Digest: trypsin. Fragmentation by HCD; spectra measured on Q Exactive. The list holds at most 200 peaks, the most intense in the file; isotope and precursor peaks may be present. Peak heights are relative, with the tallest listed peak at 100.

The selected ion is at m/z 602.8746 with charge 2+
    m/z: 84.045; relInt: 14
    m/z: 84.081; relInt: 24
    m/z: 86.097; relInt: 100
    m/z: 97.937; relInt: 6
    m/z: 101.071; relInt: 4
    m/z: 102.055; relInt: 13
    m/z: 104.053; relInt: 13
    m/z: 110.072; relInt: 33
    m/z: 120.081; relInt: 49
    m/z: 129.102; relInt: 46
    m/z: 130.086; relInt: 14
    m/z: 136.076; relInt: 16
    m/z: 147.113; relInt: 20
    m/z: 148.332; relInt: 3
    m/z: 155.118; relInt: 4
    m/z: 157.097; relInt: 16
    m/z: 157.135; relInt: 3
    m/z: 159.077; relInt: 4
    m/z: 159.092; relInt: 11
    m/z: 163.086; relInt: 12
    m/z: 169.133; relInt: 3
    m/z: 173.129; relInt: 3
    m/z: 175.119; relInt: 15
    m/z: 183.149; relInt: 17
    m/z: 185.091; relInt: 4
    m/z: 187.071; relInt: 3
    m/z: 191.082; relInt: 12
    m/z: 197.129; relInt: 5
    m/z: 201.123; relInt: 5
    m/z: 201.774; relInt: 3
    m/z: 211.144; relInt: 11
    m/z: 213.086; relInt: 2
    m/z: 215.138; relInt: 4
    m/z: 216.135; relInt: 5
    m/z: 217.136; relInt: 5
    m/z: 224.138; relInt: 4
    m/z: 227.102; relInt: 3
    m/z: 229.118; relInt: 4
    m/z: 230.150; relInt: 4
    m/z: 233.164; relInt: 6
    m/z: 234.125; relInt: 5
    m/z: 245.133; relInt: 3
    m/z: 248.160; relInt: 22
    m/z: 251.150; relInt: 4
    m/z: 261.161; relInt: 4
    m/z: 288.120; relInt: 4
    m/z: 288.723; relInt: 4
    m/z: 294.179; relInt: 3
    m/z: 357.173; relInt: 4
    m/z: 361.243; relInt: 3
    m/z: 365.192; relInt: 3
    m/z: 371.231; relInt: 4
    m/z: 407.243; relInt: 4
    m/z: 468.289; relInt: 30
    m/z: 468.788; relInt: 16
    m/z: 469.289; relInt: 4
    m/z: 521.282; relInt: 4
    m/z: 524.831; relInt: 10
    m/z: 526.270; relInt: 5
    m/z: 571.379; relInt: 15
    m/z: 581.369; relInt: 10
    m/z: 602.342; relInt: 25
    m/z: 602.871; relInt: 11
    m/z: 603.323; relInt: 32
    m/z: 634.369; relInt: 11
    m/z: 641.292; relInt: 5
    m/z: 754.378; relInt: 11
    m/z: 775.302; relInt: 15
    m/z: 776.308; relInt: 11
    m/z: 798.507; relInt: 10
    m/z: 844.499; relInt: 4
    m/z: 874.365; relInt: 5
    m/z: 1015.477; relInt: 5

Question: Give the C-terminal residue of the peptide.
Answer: Lysine, symbol K.

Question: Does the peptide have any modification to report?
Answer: Yes, the peptide is modified: carbamylation on the N-terminus.

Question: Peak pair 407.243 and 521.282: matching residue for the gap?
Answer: Between the peaks lies a gap of 114.039, matching asparagine (N), for which the residue mass is 114.043.

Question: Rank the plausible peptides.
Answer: [Carbamyl]-ILHNIPLLTK
Reliability: strong

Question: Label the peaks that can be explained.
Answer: y1 +K 147.113, y2 +T 248.160, y3 +L 361.243, y5 +PL 571.379, y7 +NI 798.507, y8(2+) +H 468.289, y9(2+) +L 524.831, b1 +[Carbamyl]-I 157.097, b3 +LH 407.243, b4 +N 521.282, b5 +I 634.369, b7 +PL 844.499, y1-NH3 130.086, y2-H2O 230.150, a1 129.102, parent(2+) 602.871, int(IP-CO) 183.149, int(LT-H2O) 197.129, int(IP) 211.144, int(LT) 215.138, int(LH) 251.150, int(LHN) 365.192, imm(K-NH3) 84.081, imm(L/I) 86.097, imm(H) 110.072, y8(2+) iso1 468.788, y8(2+) iso2 469.289